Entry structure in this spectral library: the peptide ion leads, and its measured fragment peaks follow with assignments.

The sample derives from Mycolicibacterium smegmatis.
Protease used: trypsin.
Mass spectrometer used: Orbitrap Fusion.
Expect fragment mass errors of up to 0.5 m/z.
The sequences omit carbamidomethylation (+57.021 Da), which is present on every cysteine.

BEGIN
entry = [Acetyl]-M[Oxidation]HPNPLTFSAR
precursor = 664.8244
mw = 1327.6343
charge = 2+
    [129.17,10]
    [169.16,5]
    [175.13,19] y1
    [185.09,4]
    [186.04,5]
    [190.18,9] b1
    [212.08,10]
    [235.12,17]
    [246.17,5] y2
    [263.09,21]
    [309.39,4]
    [327.19,33] b2
    [328.17,4]
    [331.16,7]
    [333.27,5] y3
    [396.05,5]
    [474.27,5]
    [501.89,11] y9^2
    [511.24,4]
    [561.59,15] y10-H2O^2
    [570.45,15] y10^2
    [581.28,6] y5
    [611.34,4]
    [632.91,30]
    [650.62,7]
    [696.52,4]
    [757.84,5]
    [774.44,4] y7-NH3
    [791.51,48] y7
    [792.46,8] y7 iso1
    [858.46,6]
    [888.32,5]
    [905.62,15] y8
    [906.56,8] y8 iso1
    [916.31,6]
    [1002.61,100] y9
    [1003.64,33] y9 iso1
    [1004.46,4]
    [1087.77,4]
    [1139.57,4] y10
END
Certainty: confident

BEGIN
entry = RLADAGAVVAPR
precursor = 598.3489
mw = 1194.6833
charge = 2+
    [129.13,53] a1
    [130.07,18]
    [149.16,22]
    [175.23,31] y1
    [185.08,16]
    [197.12,16]
    [212.20,15]
    [217.07,15]
    [246.14,20]
    [255.18,55] y2-NH3
    [272.20,37] y2
    [326.20,14] y3-NH3
    [341.15,22] b3
    [343.20,31] y3
    [357.15,15]
    [367.20,16]
    [370.60,16]
    [447.17,32]
    [454.11,17]
    [456.22,41] b4
    [481.41,20]
    [498.29,19]
    [511.61,18]
    [516.63,26]
    [518.21,19]
    [529.45,17]
    [547.22,30]
    [568.73,26]
    [580.40,15]
    [589.93,100]
    [655.34,17] b7
    [740.39,40] y8
    [741.43,23] y8 iso1
    [754.40,20] b8
    [766.42,17]
    [811.57,16]
    [924.58,17] b10
    [925.57,17]
    [1039.69,23] y11
    [1066.78,15]
END
Certainty: confident

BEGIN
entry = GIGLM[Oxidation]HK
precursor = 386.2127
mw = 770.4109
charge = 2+
    [129.09,41] y1-H2O
    [130.18,42] y1-NH3
    [143.13,100] a2
    [144.01,8]
    [147.18,45] y1
    [156.04,10]
    [171.11,11] b2
    [173.07,13]
    [174.20,7]
    [175.04,11]
    [183.12,10]
    [195.05,7]
    [211.13,9]
    [221.12,11]
    [226.11,9]
    [228.23,25] b3
    [231.67,8]
    [234.16,15]
    [246.18,12]
    [266.13,13] y2-H2O
    [284.21,13] y2
    [285.42,16]
    [290.11,7]
    [323.18,14] b4-H2O
    [363.18,7]
    [410.30,14]
    [431.29,9] y3
    [432.24,16]
    [433.21,16]
    [436.27,12]
    [438.40,19]
    [497.38,17]
    [507.36,26]
    [525.30,28]
    [526.33,14]
    [537.34,26]
    [538.34,8]
    [596.41,27]
    [597.35,11]
    [601.29,15] y5
END
Certainty: confident

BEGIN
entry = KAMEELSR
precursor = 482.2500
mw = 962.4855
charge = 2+
    [129.11,86]
    [130.10,7]
    [155.11,8]
    [159.04,11]
    [169.13,5]
    [173.08,14]
    [175.03,16] y1
    [182.15,7] b2-H2O
    [183.13,13] b2-NH3
    [187.08,8]
    [200.14,11] b2
    [215.10,5]
    [235.10,12]
    [244.18,6] y2-H2O
    [262.13,5] y2
    [271.08,8]
    [296.11,11]
    [313.18,7] b3-H2O
    [368.08,23]
    [369.09,7]
    [375.31,12] y3
    [390.14,5]
    [433.19,6]
    [473.59,11] parent-H2O^2
    [474.40,5]
    [487.20,5] y4-NH3
    [504.32,19] y4
    [505.27,5] y4 iso1
    [615.30,6] y5-H2O
    [633.36,23] y5
    [663.32,16]
    [664.20,6]
    [764.38,73] y6
    [765.33,18] y6 iso1
    [776.49,5]
    [817.49,5] y7-H2O
    [835.43,100] y7
    [836.39,30] y7 iso1
    [845.39,7]
    [863.32,7]
END
Certainty: confident

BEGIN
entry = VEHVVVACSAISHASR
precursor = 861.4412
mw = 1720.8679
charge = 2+
    [175.20,9] y1
    [209.20,13]
    [237.18,17]
    [318.28,6]
    [336.25,9]
    [348.16,12] b3-H2O
    [366.18,100] b3
    [367.10,7] b3 iso1
    [394.29,7]
    [437.35,16] a4
    [465.24,43] b4
    [466.23,9] b4 iso1
    [493.25,6]
    [506.38,15]
    [507.51,7]
    [536.33,7] a5
    [557.34,10] y5
    [564.32,32] b5
    [603.34,23]
    [636.94,7]
    [663.35,13] b6
    [676.66,6]
    [747.45,25] y14^2
    [763.48,6]
    [783.93,6]
    [797.12,6]
    [802.50,8]
    [828.48,7] y8
    [852.53,11] parent-H2O^2
    [988.57,24] y9
    [1059.59,47] y10
    [1060.66,9] y10 iso1
    [1117.67,7]
    [1120.86,10]
    [1158.70,49] y11
    [1159.64,17] y11 iso1
    [1257.70,53] y12
    [1258.69,34] y12 iso1
    [1356.74,15] y13
    [1357.71,9] y13 iso1
END
Certainty: confident